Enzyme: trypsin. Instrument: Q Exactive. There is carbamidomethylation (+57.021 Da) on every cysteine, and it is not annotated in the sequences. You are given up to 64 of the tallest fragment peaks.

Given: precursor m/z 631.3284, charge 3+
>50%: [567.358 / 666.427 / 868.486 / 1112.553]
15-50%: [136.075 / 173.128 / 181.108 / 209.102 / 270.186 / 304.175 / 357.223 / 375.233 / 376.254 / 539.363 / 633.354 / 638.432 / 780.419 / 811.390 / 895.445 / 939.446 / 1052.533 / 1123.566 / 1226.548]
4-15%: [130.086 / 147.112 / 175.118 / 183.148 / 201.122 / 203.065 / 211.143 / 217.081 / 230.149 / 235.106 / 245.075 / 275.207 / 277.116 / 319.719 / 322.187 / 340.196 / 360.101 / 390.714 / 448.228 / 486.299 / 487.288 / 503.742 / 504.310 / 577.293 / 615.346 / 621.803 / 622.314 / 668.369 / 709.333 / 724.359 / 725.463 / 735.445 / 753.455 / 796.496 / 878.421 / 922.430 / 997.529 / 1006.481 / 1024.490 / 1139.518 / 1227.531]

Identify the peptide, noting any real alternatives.
TVRPLVSDEDFEQTKK
Confidence in the match: 99%

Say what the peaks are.
147.112 y1 | 275.207 y2 | 376.254 y3 | 504.310 y4 | 633.354 y5 | 780.419 y6 | 390.714 y6(2+) | 895.445 y7 | 448.228 y7(2+) | 1024.490 y8 | 1139.518 y9 | 1226.548 y10 | 201.122 b2 | 357.223 b3 | 567.358 b5 | 666.427 b6 | 753.455 b7 | 868.486 b8 | 997.529 b9 | 1112.553 b10 | 130.086 y1-17 | 486.299 y4-18 | 487.288 y4-17 | 615.346 y5-18 | 878.421 y7-17 | 1006.481 y8-18 | 503.742 y8-18(2+) | 340.196 b3-17 | 735.445 b7-18 | 621.803 b11-17(2+) | 173.128 a2 | 539.363 a5 | 638.432 a6 | 725.463 a7 | 183.148 int(PL-28) | 203.065 int(SD) | 211.143 int(PL) | 217.081 int(DE-28) | 230.149 int(TK) | 245.075 int(DE) | 277.116 int(FE) | 360.101 int(DED)

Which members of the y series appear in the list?
y1, y2, y3, y4, y5, y6, y7, y8, y9 and y10.